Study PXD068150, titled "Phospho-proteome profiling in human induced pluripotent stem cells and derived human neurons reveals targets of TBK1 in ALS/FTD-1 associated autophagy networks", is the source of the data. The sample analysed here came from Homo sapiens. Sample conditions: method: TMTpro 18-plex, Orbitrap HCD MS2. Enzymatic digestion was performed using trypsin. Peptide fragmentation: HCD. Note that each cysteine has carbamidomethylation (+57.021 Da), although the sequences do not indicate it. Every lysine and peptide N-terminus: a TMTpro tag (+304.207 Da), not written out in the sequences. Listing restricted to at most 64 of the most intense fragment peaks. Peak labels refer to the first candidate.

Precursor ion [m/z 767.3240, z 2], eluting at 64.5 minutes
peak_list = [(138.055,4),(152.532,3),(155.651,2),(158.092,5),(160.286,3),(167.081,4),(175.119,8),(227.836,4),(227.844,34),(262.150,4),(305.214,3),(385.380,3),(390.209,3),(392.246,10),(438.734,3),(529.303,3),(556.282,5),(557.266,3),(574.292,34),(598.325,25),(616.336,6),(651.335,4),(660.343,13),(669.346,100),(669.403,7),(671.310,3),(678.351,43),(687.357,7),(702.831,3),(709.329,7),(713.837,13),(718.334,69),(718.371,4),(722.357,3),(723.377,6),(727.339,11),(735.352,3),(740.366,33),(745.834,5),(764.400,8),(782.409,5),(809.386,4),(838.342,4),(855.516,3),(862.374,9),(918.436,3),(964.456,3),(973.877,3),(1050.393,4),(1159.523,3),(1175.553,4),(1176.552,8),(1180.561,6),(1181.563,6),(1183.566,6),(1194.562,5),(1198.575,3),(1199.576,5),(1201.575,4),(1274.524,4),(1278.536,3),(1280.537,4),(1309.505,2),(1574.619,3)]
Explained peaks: 175.119 [y1], 262.150 [y2], 390.209 [y3], 574.292 [y5], 838.342 [y7], 392.246 [b1], 529.303 [b2], 158.092 [y1-NH3], 556.282 [y5-H2O], 557.266 [y5-NH3], 740.366 [y7-H3PO4], 598.325 [b3-H3PO4], 862.374 [b5-H3PO4], 718.334 [prec-H3PO4++], 305.214 [whole tag]
Putative peptide: SHS(ph)PS(ph)PSQSR
P(correct): 0.98
Other possibilities: none
Calculated monoisotopic mass: 1532.6346 Da
Error: -0.8 ppm
Cleavages seen: 7 of 9
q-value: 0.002
Source protein: CLK4-associating serine/arginine rich protein (CLASRP, Q8N2M8)
Observed mass: 1532.633 Da
Stretches of unproven order: P4-S5, P6-S7